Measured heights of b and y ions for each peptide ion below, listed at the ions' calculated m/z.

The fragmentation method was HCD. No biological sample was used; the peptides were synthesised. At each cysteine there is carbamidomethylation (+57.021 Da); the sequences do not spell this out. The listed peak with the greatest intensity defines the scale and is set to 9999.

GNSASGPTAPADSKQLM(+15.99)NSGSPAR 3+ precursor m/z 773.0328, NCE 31
172.072, 1500 <b2> / 175.119, 500 <y1> / 259.104, 1800 <b3> / 330.141, 400 <b4>
343.209, 900 <y3> / 417.173, 400 <b5> / 430.241, 200 <y4> / 474.194, 300 <b6>
487.262, 700 <y5> / 574.294, 600 <y6> / 602.809, 300 <y11++> / 646.325, 1400 <y12++>
688.337, 1400 <y7> / 703.838, 500 <y13++> / 739.357, 400 <y14++> / 743.332, 200 <b9>
787.883, 9999 <y15++> / 815.380, 200 <b17++> / 823.402, 2199 <y16++> / 835.373, 900 <y8>
873.926, 500 <y17++> / 922.452, 3100 <y18++> / 948.457, 1000 <y9> / 950.963, 2500 <y19++>
994.479, 2300 <y20++> / 1029.997, 500 <y21++> / 1073.513, 100 <y22++> / 1076.515, 1200 <y10>
1204.610, 300 <y11> / 1291.642, 800 <y12> / 1406.669, 300 <y13> / 1477.706, 200 <y14>
1574.759, 1400 <y15>

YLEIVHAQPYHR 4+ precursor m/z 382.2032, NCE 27
156.593, 300 <y2++> / 175.119, 2500 <y1> / 277.155, 1100 <b2> / 286.651, 3501 <y4++>
303.488, 1700 <y7+++> / 312.178, 4399 <y2> / 336.510, 1100 <y8+++> / 374.205, 600 <y9+++>
378.208, 200 <b6++> / 386.198, 400 <y6++> / 406.197, 900 <b3> / 454.728, 9999 <y7++>
454.914, 500 <y11+++> / 475.241, 1999 <y3> / 504.262, 4399 <y8++> / 519.281, 200 <b4>
560.804, 4399 <y9++> / 572.294, 9799 <y4> / 607.814, 200 <b10++> / 625.325, 4899 <y10++>
700.353, 1899 <y5> / 771.390, 3701 <y6> / 908.449, 1000 <y7> / 1007.517, 200 <y8>

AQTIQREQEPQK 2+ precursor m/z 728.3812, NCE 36
147.113, 1800 <y1> / 200.103, 3701 <b2> / 275.171, 1100 <y2> / 301.151, 2199 <b3>
372.224, 7001 <y3> / 414.222, 100 <b7++> / 501.267, 200 <y4> / 542.773, 200 <b9++>
578.309, 200 <y9++> / 628.833, 900 <y10++> / 629.325, 700 <y5> / 692.863, 200 <y11++>
698.394, 900 <b6> / 758.368, 200 <y6> / 827.437, 1100 <b7> / 914.469, 900 <y7>
955.496, 2099 <b8> / 1042.528, 1500 <y8> / 1084.538, 9999 <b9> / 1155.612, 1000 <y9>
1256.659, 2300 <y10> / 1309.650, 900 <b11>